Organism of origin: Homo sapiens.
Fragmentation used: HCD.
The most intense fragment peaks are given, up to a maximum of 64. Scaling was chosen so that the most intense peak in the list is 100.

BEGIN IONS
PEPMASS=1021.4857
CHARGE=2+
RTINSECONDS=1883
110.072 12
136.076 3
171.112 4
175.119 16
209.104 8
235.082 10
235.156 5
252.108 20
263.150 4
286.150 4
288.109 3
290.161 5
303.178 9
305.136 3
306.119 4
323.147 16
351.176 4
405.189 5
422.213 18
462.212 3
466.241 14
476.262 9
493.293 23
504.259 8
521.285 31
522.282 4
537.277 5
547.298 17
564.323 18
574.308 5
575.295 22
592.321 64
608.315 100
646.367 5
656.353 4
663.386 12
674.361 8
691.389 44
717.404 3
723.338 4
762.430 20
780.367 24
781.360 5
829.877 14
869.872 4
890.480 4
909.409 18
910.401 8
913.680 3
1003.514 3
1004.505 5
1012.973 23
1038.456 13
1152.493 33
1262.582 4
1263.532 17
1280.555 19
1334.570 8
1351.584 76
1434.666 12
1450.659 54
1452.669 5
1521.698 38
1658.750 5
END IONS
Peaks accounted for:
y1 +R 175.119
y2 +Q 303.178
y3 +Y 466.241
y4 +A 537.277
y5 +A 608.315
y6 +D 723.338
y7 +G 780.367
y8 +E 909.409
y9 +E 1038.456
y10 +N 1152.493
y11 +Q 1280.555
y12 +A 1351.584
y13 +V 1450.659
y14 +A 1521.698
y15 +H 1658.750
y15 2+ 829.877
b2 +GL 171.112
b5 +VNH 521.285
b6 +A 592.321
b7 +V 691.389
b8 +A 762.430
b9 +Q 890.480
b14 1434.666
y2-NH3 286.150
y11-NH3 1263.532
y12-NH3 1334.570
b5-NH3 504.259
b6-H2O 574.308
b6-NH3 575.295
b7-NH3 674.361
a6 564.323
precursor-NH3 2+ 1012.973
internal HA 209.104
internal NH 252.108
internal NHA 323.147
internal VNH 351.176
internal VNHA 422.213
H immonium 110.072
Y immonium 136.076
Assignment: GLVNHAVAQNEEGDAAYQR
ID confidence: 99%
Not ruled out: none in contention
Elemental formula: C85H132N28O31
Mass error: -2.2 ppm
Explained intensity: 84%
Backbone bonds with an ion: 16 of 18
From protein: Enoyl-CoA hydratase domain-containing protein 2, mitochondrial (ECHDC2, Q86YB7)
Species: Homo sapiens
Precursor neutral mass: 2040.957 Da
Order not fixed by the main ion series: G1-L2, V3-N4